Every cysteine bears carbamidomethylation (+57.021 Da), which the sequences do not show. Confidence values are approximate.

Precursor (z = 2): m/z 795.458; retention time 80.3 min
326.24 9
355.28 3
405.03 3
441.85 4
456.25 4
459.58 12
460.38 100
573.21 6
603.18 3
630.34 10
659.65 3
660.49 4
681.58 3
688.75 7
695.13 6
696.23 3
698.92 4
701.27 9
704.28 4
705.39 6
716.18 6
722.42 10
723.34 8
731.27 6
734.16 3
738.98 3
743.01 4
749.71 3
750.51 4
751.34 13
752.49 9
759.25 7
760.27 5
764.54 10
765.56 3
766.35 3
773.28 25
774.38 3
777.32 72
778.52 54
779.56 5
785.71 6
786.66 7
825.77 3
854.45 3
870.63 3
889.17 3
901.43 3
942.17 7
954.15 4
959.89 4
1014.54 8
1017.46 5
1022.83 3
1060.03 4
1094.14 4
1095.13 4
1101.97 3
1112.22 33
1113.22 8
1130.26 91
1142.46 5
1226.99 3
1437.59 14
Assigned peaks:
m/z 460.38: y(4)
m/z 630.34: y(6)
m/z 701.27: y(7)
m/z 901.43: y(9)
m/z 1014.54: y(10)
m/z 889.17: b(9)
m/z 1017.46: b(11)
m/z 1130.26: b(12)
m/z 1437.59: b(15)
m/z 751.34: y(15)-H2O^2+ or y(15)-NH3^2+
Best hit: ASTNAMLISAGLPPLK(+6), probability 99%
Calculated mass: 1588.8954 Da
Explained intensity: 37%
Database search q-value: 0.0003
Order not fixed by the main ion series: A1-M6, I8-S9, P13-L15

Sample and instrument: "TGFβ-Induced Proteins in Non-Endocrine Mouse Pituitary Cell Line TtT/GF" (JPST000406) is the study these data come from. Origin (species): Mus musculus. Sample details: strain: TtT/GF; material: cultured cells; silac mix: vehicle (light) and SB431542 TGFβ receptor I inhibitor (heavy); fraction: fraction 23. Digestion was done with trypsin. Spectra from LTQ Orbitrap. Expect fragment mass errors of up to 0.5 m/z.